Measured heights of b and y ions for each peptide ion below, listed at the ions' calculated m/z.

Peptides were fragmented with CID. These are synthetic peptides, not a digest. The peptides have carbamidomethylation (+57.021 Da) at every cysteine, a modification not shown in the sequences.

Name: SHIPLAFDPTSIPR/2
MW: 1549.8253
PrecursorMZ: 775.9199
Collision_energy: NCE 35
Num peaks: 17
225.098 8 b2
272.172 2 y2
338.182 46 b3
548.319 2 b5
607.332 6 y11^2
619.356 7 b6
663.874 9 y12^2
670.388 24 y6
766.425 10 b7
785.415 3 y7
881.452 12 b8
932.484 11 y8
1003.521 5 y9
1116.605 2 y10
1213.658 100 y11
1279.668 3 b12
1326.742 6 y12

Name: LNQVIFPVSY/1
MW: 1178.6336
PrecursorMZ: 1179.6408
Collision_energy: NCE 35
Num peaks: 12
356.193 2 b3
455.261 6 b4
465.234 35 y4
568.345 23 b5
612.303 83 y5
715.414 100 b6
725.387 14 y6
812.466 6 b7
824.455 4 y7
911.535 59 b8
952.514 7 y8
998.567 64 b9

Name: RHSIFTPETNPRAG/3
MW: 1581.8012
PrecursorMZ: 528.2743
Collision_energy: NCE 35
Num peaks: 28
294.167 2 b2
308.164 2 y6^2
321.180 4 b5^2
371.703 18 b6^2
372.685 9 y7^2
381.199 2 b3
400.230 17 y4
420.230 2 b7^2
421.212 100 y8^2
471.736 18 y9^2
484.751 20 b8^2
494.283 9 b4
514.273 12 y5
535.275 4 b9^2
545.270 2 y10^2
592.296 17 b10^2
601.812 2 y11^2
615.321 12 y6
640.823 2 b11^2
641.352 10 b5
645.328 3 y12^2
713.857 1 y13^2
718.873 11 b12^2
742.399 35 b6
744.363 7 y7
841.416 20 y8
942.464 1 y9
968.495 1 b8

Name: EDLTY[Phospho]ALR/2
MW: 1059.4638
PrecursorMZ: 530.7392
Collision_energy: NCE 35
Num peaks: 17
175.119 27 y1
245.077 8 b2
288.203 30 y2
301.639 6 y4^2
352.162 72 y5^2
358.161 19 b3
359.240 62 y3
408.704 53 y6^2
459.209 20 b4
466.218 15 y7^2
602.270 100 y4
702.238 3 b5
703.317 84 y5
773.275 5 b6
816.402 16 y6
886.359 8 b7
931.428 6 y7

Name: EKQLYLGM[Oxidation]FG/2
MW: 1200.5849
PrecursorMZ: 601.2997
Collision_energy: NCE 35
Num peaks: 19
223.108 21 y2
258.145 9 b2
370.143 7 y3
386.203 6 b3
388.221 1 b6^2
416.732 4 b7^2
427.165 74 y4
490.250 8 b8^2
499.287 28 b4
536.778 24 y9^2
540.249 100 y5
563.784 38 b9^2
662.351 32 b5
703.312 68 y6
775.435 56 b6
816.396 15 y7
832.456 6 b7
944.455 32 y8
979.492 15 b8

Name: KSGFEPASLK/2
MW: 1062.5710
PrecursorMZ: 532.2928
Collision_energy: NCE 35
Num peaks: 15
216.134 3 b2
260.197 3 y2
347.229 3 y3
402.698 2 b8^2
418.266 1 y4
420.224 2 b4
515.319 29 y5
549.267 10 b5
644.361 8 y6
717.357 4 b7
791.430 5 y7
804.389 9 b8
848.451 35 y8
917.473 28 b9
935.483 100 y9

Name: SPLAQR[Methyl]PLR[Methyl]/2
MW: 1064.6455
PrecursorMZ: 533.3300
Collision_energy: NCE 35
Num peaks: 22
185.092 16 b2
189.135 87 y1
285.198 15 y4^2
298.176 46 b3
302.219 10 y2
334.198 3 b6^2
349.227 6 y5^2
369.213 48 b4
382.724 13 b7^2
384.746 35 y6^2
399.271 8 y3
439.266 16 b8^2
441.288 58 y7^2
489.814 43 y8^2
497.272 76 b5
569.388 63 y4
667.389 25 b6
697.447 17 y5
764.441 1 b7
768.484 14 y6
877.525 100 b8
881.568 4 y7

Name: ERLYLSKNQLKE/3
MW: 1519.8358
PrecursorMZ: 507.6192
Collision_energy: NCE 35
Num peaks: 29
148.060 5 y1
259.153 5 y4^2
276.155 9 y2
281.653 1 b4^2
286.151 4 b2
316.174 3 y5^2
338.195 3 b5^2
380.222 5 y6^2
381.711 5 b6^2
389.239 6 y3
399.235 6 b3
423.738 8 y7^2
445.758 3 b7^2
480.280 9 y8^2
502.780 1 b8^2
517.298 3 y4
562.298 29 b4
566.809 6 b9^2
618.353 5 y10^2
623.351 46 b10^2
631.341 37 y5
675.382 36 b5
687.399 100 b11^2
696.404 8 y11^2
759.436 5 y6
762.414 26 b6
846.468 7 y7
890.509 10 b7
1245.695 1 b10